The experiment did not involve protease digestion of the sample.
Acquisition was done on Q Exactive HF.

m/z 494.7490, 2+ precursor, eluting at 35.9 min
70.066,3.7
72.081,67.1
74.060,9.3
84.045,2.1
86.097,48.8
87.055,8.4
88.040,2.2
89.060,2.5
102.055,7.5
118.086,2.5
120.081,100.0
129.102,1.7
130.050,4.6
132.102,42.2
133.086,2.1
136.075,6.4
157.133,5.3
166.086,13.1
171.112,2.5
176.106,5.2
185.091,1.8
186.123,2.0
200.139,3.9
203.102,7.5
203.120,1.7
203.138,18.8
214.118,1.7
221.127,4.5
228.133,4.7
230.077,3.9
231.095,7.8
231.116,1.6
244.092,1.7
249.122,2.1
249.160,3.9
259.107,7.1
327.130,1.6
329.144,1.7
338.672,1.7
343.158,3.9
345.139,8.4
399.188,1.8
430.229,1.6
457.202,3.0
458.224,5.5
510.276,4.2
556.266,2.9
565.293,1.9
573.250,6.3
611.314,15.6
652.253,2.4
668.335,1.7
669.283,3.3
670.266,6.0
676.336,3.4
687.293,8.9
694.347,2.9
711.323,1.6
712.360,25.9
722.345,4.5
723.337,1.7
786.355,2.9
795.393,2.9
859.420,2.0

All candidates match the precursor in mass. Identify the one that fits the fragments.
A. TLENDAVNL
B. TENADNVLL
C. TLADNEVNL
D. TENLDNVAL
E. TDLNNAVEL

Which one? D, TENLDNVAL. Counting the matched b and y ions gives 3 for A, 3 for B, 1 for C, 8 for D and 1 for E.

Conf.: secure
Assignments:
132.102  y1
203.138  y2
231.095  b2
345.139  b3
458.224  b4
573.250  b5
687.293  b6
786.355  b7
327.130  b3-H2O
669.283  b6-H2O
670.266  b6-NH3
74.060  a1
203.102  a2
430.229  a4
171.112  int. VA
186.123  int. NV-CO
200.139  int. NL-CO
214.118  int. NV
228.133  int. NL
230.077  int. DN
244.092  int. EN
329.144  int. DNV
343.158  int. NLD
457.202  int. NLDN
72.081  immonium V
84.045  immonium E-H2O
86.097  immonium L/I
87.055  immonium N
88.040  immonium D
102.055  immonium E